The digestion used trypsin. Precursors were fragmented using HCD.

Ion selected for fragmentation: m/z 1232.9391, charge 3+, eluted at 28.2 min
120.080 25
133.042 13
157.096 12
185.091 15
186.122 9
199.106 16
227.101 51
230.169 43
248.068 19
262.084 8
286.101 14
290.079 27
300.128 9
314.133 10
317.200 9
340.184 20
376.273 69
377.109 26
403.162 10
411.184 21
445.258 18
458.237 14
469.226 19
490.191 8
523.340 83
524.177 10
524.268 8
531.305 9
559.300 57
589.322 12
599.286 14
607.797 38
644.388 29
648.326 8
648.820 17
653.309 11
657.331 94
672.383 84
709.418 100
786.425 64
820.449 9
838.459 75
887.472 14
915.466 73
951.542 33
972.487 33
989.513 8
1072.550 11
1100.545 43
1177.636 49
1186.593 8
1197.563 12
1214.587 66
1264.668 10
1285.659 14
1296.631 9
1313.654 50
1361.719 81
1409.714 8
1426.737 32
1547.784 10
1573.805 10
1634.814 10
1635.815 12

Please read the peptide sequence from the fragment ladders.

The precursor, m/z 1232.9391 with charge state 3+, has neutral mass 3695.795 Da.

y ladder (C-terminus first), start = water + proton (19.018):
y1 376.273: +357.255 = K(+229.16)
y2 523.340: +147.067 = F
y3 709.418: +186.078 = W
y4 838.459: +129.041 = E
y5 951.542: +113.083 = L/I
y7 1177.636: +226.094 = a gap that may be E + P (this step gives no order)
y8 1264.668: +87.032 = S
y9 1361.719: +97.051 = P
y ion 1547.784: +186.065 = a gap that may be W, or A + D, or E + G (this step gives no order)
y ion 1634.814: +87.030 = S
From the last y ion to the whole peptide (MH+): 2061.99 = residues not identified by this step

The b-ion series, read from the N-terminus, with a start of 1.007 (one proton):
b1 317.200: +316.193 = S with the terminal +229.16
b2 445.258: +128.058 = Q
b3 559.300: +114.042 = N
b4 672.383: +113.083 = L/I
b5 786.425: +114.042 = N
b6 915.466: +129.041 = E
b7 972.487: +57.021 = G
b8 1100.545: +128.058 = Q
b9 1214.587: +114.042 = N
b10 1313.654: +99.067 = V
b11 1426.737: +113.083 = L/I
b12 1573.805: +147.068 = F

The complement of y 1634.814 lies 489.19 from b 1573.805: residues not identified by this step

Sequence with mass gaps: [+229.1629]-SQNLNEGQNVLF[489.19]S[186.065]PS[226.094]LEWFK[+229.1629]. L = Leu or Ile.

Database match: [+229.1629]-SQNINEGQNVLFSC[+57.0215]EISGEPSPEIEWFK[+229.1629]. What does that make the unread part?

489.19 = SC[+57.0215]EI (calculated 489.189)
186.065 = GE (calculated 186.064)
226.094 = PE (calculated 226.095)
The peptide's calculated mass is 3695.818 Da.

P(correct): 0.99
Labelled peaks:
- 709.418: y3
- 672.383: b4
- 523.340: y2
- 1361.719: y9
- 838.459: y4
- 915.466: b6
- 376.273: y1
- 1214.587: b9
- 786.425: b5
- 559.300: b3
- 227.101: internal-EP
- 1313.654: b10
- 1177.636: y7
- 1100.545: b8
- 230.169: tag ion
- 951.542: y5
- 972.487: b7
- 1426.737: b11
- 644.388: a4
- 290.079: internal-C[+57.0215]E
- 377.109: internal-SC[+57.0215]E
- 120.080: imm F
- 411.184: internal-EPSP
- 340.184: internal-PEI
- 248.068: internal-SC[+57.0215]
- 469.226: internal-PEIE
- 445.258: b2
- 199.106: internal-EP-CO
- 185.091: internal-PS
- 1285.659: a10
- 887.472: a6
- 133.042: imm C(cam)
- 1197.563: b9-NH3
- 589.322: y7²⁺
- 157.096: internal-PS-CO
- 1635.815: y12 isotope
- 653.309: internal-PSPEIE
- 1072.550: a8
- 403.162: internal-C[+57.0215]EI
- 1573.805: b12
- 1547.784: y11
- 314.133: internal-EPS
- 524.177: internal-FSC[+57.0215]E
- 1264.668: y8
- 1634.814: y12
- 300.128: internal-GQN
- 317.200: b1
- 820.449: y4-H2O
- 531.305: a3
- 1296.631: b10-NH3
- 1409.714: b11-NH3
- 1186.593: a9
- 262.084: internal-C[+57.0215]E-CO
- 490.191: internal-SC[+57.0215]EI
- 524.268: internal-PSPEI